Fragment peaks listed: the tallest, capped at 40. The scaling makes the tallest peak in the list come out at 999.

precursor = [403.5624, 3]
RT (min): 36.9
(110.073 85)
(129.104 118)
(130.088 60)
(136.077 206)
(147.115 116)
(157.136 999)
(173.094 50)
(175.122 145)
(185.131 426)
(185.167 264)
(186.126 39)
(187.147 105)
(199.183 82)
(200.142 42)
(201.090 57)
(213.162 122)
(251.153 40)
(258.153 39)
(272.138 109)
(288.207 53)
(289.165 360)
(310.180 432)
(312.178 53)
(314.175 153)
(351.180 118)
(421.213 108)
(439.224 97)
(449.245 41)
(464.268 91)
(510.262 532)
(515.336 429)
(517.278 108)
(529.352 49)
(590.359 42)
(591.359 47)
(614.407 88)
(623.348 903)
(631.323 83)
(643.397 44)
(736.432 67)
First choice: NVHLINDINR selected as M+1
Assignment confidence: 99%
Runners-up: n/a
Modified residues: none
Formula: C51H86N18O16
Matched intensity: 16%
Cleavages seen: 6 of 9
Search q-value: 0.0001
Precursor neutral mass: 1207.665 Da (M+1 peak)
Order not fixed by the main ion series: N1-H3, D7-I8
Peak identities: 110.073: immonium H | 175.122: y1 | 186.126: a2 | 272.138: y2-NH3 | 289.165: y2 | 351.180: b3 | 464.268: b4 | 517.278: y4 | 631.323: y5

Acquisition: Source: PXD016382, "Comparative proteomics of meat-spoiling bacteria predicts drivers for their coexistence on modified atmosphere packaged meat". Recorded for this sample: material: bacterial cells; medium: meat simulation medium; time: exponential growth phase. Digestion was done with trypsin. Setup: Q Exactive HF-X, HCD.